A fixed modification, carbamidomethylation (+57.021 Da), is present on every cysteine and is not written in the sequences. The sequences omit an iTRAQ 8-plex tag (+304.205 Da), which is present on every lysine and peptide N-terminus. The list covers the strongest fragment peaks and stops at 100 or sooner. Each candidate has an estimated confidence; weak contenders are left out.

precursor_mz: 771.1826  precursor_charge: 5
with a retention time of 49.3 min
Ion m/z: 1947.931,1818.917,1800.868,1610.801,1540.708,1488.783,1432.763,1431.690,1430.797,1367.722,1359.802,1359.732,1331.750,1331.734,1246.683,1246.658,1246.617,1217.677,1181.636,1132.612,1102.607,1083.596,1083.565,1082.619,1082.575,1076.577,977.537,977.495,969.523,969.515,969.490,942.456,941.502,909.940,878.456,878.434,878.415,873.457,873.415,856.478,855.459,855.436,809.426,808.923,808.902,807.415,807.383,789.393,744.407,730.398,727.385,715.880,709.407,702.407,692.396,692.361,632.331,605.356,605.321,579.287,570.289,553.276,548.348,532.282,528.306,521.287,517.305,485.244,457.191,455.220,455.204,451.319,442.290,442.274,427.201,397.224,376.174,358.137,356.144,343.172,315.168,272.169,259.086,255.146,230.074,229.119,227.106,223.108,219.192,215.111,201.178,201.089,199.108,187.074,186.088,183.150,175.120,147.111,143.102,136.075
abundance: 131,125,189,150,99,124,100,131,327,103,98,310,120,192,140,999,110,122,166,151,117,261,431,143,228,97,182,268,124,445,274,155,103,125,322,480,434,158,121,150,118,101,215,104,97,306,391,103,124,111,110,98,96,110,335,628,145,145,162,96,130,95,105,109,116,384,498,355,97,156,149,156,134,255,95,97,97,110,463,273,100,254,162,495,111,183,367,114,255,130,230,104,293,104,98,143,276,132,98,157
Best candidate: TDSRPSIANLAGEN(+0.98)SFIDNLPEEVVAN(+0.98)SYGLPR, moderate; alternatively TDSRPSIANLAGENSFIDNLPEEVVAN(+0.98)SYGLPR as its M+1 isotope, very low; alternatively TDSRPSIANLAGENSFIDN(+0.98)LPEEVVAN(+0.98)SYGLPR, very low
Precursor neutral mass: 3850.877 Da
Annotation (top candidate):
b9 1246.658
y6 692.361
y2-NH3 255.146
y8 878.434
internal PEE 356.144
b2 521.287
b11 1430.797
b10 1359.732
y7 807.415
y1 175.120
y9 977.495
y4 442.274
y2 272.169
b15-H2O 1800.868
imm Y 136.075
b8 1132.612
y13 1431.690
b16-H2O 1947.931
b15 1818.917
b15++ 909.940
b12++ 744.407
a10 1331.750
b13++ 808.923
y7-H2O 789.393
y10 1076.577

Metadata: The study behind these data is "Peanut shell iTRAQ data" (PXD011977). Sample from Arachis hypogaea. Conditions of this sample: run type: fraction series; material: shell; extract: high-pH reversed-phase peptide fraction; itraq channels: mixed treatment conditions. Digestion enzyme: trypsin. The mass spectrometer used for acquisition was TripleTOF 5600.